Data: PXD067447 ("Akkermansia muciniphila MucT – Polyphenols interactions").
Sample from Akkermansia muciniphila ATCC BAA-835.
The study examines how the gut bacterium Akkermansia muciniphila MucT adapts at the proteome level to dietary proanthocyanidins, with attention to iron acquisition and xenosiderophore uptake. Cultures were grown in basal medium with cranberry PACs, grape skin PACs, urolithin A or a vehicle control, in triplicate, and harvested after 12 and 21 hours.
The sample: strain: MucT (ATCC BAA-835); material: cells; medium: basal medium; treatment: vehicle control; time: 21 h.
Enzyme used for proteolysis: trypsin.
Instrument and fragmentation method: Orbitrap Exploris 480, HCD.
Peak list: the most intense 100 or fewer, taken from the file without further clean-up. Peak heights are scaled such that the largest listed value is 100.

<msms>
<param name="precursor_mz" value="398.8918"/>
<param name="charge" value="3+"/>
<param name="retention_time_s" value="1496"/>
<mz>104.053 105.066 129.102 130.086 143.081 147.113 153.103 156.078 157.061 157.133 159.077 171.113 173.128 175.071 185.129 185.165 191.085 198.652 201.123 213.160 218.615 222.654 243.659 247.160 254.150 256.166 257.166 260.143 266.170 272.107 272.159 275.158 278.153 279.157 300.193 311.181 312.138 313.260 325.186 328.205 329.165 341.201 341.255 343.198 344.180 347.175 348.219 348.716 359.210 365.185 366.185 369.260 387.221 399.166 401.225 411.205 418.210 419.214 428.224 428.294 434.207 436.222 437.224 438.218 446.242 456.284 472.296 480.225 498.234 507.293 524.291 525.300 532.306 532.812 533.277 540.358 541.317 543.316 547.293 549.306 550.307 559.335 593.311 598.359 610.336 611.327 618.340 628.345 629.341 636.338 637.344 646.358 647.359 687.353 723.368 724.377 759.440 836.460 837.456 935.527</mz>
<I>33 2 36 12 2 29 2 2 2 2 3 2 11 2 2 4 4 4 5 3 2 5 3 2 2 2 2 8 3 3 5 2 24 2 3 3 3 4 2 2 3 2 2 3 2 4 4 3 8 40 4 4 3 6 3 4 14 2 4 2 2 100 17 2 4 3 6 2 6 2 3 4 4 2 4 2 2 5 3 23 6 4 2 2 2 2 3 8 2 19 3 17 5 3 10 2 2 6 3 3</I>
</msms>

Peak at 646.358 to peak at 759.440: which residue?
The two peaks differ by 113.082; this matches leucine or isoleucine (L/I), residue mass 113.084.

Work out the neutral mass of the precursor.
1193.654 Da, which is the difference m/z − 1.00728 multiplied by 3.

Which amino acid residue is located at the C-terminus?
K (lysine).

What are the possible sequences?
MKVLSSLASMK
Reliability: 99%

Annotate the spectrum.
imm. M = 104.053 | y1-H2O+ = 129.102 | y1-NH3+ = 130.086 | y1+ = 147.113 | SS-H2O internal = 157.061 | LA-CO internal = 157.133 | AS internal = 159.077 | LS-CO internal = 173.128 | SS internal = 175.071 | LA internal = 185.129 | VL-CO internal = 185.165 | LS internal = 201.123 | VL internal = 213.160 | y4++ = 218.615 | SLA-H2O internal = 254.150 | b2+ = 260.143 | SLA internal = 272.159 | y5++ = 275.158 | y2+ = 278.153 | y2+ iso1 = 279.157 | VLS internal = 300.193 | b3-H2O+ = 341.201 | KVL internal = 341.255 | y3-H2O+ = 347.175 | b3+ = 359.210 | y3+ = 365.185 | y3+ iso1 = 366.185 | VLSS internal = 387.221 | y4-H2O+ = 418.210 | y4-H2O+ iso1 = 419.214 | y4+ = 436.222 | y4+ iso1 = 437.224 | b4+ = 472.296 | y10++ = 532.306 | y10++ iso1 = 532.812 | b5-H2O+ = 541.317 | y5+ = 549.306 | y5+ iso1 = 550.307 | b6-H2O+ = 628.345 | y6+ = 636.338 | y6+ iso1 = 637.344 | b6+ = 646.358 | b6+ iso1 = 647.359 | y7+ = 723.368 | y7+ iso1 = 724.377 | b7+ = 759.440 | y8+ = 836.460 | y8+ iso1 = 837.456 | y9+ = 935.527